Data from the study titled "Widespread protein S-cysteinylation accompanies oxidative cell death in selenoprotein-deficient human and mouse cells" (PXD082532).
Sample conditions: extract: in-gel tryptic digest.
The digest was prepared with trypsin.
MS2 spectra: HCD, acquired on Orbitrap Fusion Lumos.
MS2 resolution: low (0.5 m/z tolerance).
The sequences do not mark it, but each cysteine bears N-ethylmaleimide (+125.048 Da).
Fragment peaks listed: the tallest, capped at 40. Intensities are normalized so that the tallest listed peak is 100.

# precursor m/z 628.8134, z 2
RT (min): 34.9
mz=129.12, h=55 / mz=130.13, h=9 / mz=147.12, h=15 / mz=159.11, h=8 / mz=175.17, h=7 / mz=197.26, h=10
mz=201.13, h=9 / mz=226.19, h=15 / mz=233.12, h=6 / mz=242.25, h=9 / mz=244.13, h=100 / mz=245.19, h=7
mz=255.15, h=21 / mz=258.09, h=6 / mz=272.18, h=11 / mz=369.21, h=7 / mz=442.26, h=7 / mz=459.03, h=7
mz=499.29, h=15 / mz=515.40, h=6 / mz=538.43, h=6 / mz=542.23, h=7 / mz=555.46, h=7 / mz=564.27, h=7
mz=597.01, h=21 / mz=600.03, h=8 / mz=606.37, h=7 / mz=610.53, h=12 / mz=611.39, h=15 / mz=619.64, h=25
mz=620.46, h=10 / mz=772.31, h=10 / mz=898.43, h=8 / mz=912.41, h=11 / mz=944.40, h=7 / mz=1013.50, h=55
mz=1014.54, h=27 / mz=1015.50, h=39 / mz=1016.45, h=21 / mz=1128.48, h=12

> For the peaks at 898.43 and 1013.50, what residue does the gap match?
Observed difference: 115.07. Matching residue: aspartate (D). Residue mass: 115.03.

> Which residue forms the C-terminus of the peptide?
K, that is, lysine.

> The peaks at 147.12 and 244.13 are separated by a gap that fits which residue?
Taking the difference yields 97.01, in agreement with proline (P), residue mass 97.05.

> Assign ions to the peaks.
y1-H2O 129.12 | y1 147.12 | y2-H2O 226.19 | b2 242.25 | y2 244.13 | b4 442.26 | y8-H2O++ 499.29 | b5-NH3 538.43 | b5 555.46 | precursor-H2O++ 619.64 | b7 898.43 | y7 944.40 | b8 1013.50 | b8 iso1 1014.54 | y8 1015.50 | y8 iso1 1016.45 | y9 1128.48

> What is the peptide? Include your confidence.
KIAELCDDPK
Match confidence: 99%

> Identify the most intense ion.
The signal at m/z 244.13 is annotated y2: the last 2 residues (PK), charge 1+.

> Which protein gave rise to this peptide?
Vinculin (VCL, P18206, Homo sapiens), residues 417 to 426 (not unique: other genes encoding it, 1).

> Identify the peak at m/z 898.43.
The peak at m/z 898.43 is b7: the first 7 residues (KIAELCD), charge 1+.

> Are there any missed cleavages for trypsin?
1, namely after K1.